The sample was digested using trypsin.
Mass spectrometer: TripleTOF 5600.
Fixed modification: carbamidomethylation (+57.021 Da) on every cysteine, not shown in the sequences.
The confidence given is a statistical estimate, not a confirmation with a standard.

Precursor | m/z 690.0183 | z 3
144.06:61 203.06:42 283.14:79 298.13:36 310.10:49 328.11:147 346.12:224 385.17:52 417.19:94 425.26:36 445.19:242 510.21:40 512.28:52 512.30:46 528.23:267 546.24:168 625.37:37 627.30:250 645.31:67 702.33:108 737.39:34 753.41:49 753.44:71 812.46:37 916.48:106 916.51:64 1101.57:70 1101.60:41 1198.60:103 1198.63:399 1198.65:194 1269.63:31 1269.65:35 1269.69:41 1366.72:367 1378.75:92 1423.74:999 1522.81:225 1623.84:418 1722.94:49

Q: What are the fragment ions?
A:
425.26 → y3
512.28 → y4
625.37 → y5
753.44 → y6
916.51 → y7
1101.57 → y9
1198.63 → y10
1269.65 → y11
1366.72 → y12
1423.74 → y13
1522.81 → y14
1623.84 → y15
812.46 → y15²⁺
1722.94 → y16
144.06 → b1
346.12 → b3
445.19 → b4
546.24 → b5
645.31 → b6
702.33 → b7
753.41 → y14-NH3²⁺
328.11 → b3-H2O
528.23 → b5-H2O
627.30 → b6-H2O
417.19 → a4
203.06 → internal-SD
283.14 → internal-PGQ

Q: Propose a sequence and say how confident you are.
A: (ac)-TSDVTVGPAPGQYQLSHLR (confident)

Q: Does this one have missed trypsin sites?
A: There are none.